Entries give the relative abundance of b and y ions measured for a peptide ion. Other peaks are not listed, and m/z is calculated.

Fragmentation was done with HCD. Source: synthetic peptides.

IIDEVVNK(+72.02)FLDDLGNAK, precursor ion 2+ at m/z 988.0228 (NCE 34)
147.113 | 162 y1,
218.150 | 168 y2,
227.175 | 387 b2,
332.193 | 165 y3,
342.202 | 624 b3,
389.214 | 585 y4,
471.245 | 692 b4,
502.298 | 627 y5,
570.313 | 253 b5,
617.325 | 467 y6,
669.382 | 61 b6,
732.352 | 501 y7,
783.425 | 24 b7,
845.436 | 542 y8,
983.541 | 133 b8,
992.505 | 1000 y9,
1192.621 | 427 y10,
1306.664 | 831 y11,
1405.732 | 688 y12,
1504.801 | 143 y13,
1633.843 | 40 y14,
1748.870 | 133 y15

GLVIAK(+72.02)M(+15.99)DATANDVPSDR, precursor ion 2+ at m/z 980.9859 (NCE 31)
171.113 | 84 b2,
175.119 | 229 y1,
270.181 | 438 b3,
290.146 | 7 y2,
377.178 | 20 y3,
383.265 | 65 b4,
454.302 | 68 b5,
474.231 | 1000 y4,
523.249 | 3 y10++,
573.299 | 247 y5,
654.419 | 46 b6,
688.326 | 34 y6,
754.338 | 22 y13++,
801.454 | 8 b7,
802.369 | 90 y7,
846.399 | 6 y15++,
873.406 | 183 y8,
916.481 | 14 b8,
974.454 | 167 y9,
1045.491 | 112 y10,
1159.603 | 4 b11,
1160.518 | 143 y11,
1307.553 | 134 y12,
1487.741 | 16 b14,
1507.669 | 35 y13,
1578.706 | 81 y14,
1584.794 | 7 b15,
1691.791 | 16 y15

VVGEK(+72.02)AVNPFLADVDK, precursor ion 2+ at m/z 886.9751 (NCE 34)
147.113 | 332 y1,
199.144 | 302 b2,
256.166 | 214 b3,
262.140 | 263 y2,
361.208 | 130 y3,
385.208 | 110 b4,
476.235 | 349 y4,
547.272 | 514 y5,
557.301 | 222 b10++,
656.361 | 126 b6,
660.356 | 355 y6,
807.425 | 114 y7,
869.473 | 202 b8,
904.477 | 1000 y8,
1018.520 | 540 y9,
1117.589 | 355 y10,
1188.626 | 615 y11,
1388.742 | 143 y12,
1574.806 | 140 y14